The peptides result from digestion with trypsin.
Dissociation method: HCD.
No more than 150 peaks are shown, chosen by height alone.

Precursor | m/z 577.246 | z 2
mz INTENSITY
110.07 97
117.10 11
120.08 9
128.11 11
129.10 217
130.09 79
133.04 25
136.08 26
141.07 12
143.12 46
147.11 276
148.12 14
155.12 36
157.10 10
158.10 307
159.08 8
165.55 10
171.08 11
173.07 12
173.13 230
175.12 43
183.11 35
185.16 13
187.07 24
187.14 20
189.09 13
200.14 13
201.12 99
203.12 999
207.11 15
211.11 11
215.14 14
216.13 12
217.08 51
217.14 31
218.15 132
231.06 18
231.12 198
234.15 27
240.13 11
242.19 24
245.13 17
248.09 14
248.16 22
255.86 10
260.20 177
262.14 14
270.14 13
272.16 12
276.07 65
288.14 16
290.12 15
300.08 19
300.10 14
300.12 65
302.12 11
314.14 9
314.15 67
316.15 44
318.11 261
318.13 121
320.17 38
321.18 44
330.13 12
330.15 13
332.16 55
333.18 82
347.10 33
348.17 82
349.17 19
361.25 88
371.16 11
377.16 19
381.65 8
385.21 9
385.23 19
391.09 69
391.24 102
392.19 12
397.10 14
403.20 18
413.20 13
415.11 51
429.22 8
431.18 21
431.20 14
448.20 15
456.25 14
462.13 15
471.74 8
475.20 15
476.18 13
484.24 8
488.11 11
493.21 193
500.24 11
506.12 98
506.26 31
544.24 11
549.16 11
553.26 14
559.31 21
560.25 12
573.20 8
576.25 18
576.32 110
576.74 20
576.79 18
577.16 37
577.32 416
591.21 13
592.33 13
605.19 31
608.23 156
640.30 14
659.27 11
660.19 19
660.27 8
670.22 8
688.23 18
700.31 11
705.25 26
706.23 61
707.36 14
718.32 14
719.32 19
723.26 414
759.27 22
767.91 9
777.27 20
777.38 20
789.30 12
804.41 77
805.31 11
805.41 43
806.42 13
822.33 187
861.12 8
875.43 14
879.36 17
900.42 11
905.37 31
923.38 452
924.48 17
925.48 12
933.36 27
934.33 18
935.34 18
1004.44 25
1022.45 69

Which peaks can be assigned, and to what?
147.11 is y1 +K; 218.15 is y2 +A; 333.18 is y3 +D; 493.21 is y4 +C[+57.0215]; 608.23 is y5 +D; 723.26 is y6 +N[+0.9840]; 822.33 is y7 +V; 923.38 is y8 +T; 1022.45 is y9 +V; 231.12 is b2 +MV; 332.16 is b3 +T; 129.10 is y1-H2O; 130.09 is y1-NH3; 200.14 is y2-H2O; 201.12 is y2-NH3; 316.15 is y3-NH3; 475.20 is y4-H2O; 476.18 is y4-NH3; 591.21 is y5-NH3; 705.25 is y6-H2O; 706.23 is y6-NH3; 805.31 is y7-NH3; 905.37 is y8-H2O; 1004.44 is y9-H2O; 314.15 is b3-H2O; 203.12 is a2; 159.08 is int DA-CO; 187.07 is int DA; 231.06 is int N[+0.9840]D; 276.07 is int DC[+57.0215]; 330.13 is int VN[+0.9840]D; 347.10 is int C[+57.0215]DA; 391.09 is int N[+0.9840]DC[+57.0215]; 431.18 is int TVN[+0.9840]D; 462.13 is int DC[+57.0215]DA; 506.12 is int N[+0.9840]DC[+57.0215]D; 133.04 is C(cam) immonium; 148.12 is y1+i

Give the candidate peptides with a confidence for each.
- MVTVN[+0.9840]DC[+57.0215]DAK (prob. 99%)

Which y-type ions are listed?
y1, y2, y3, y4, y5, y6, y7, y8 and y9.

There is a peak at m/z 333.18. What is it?
The signal at m/z 333.18 is annotated y3: the last 3 residues (DAK), charge 1+.

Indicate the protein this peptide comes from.
Sodium- and chloride-dependent GABA transporter 3 (SLC6A11, P48066), residues 606 to 615.

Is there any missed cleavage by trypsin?
Zero.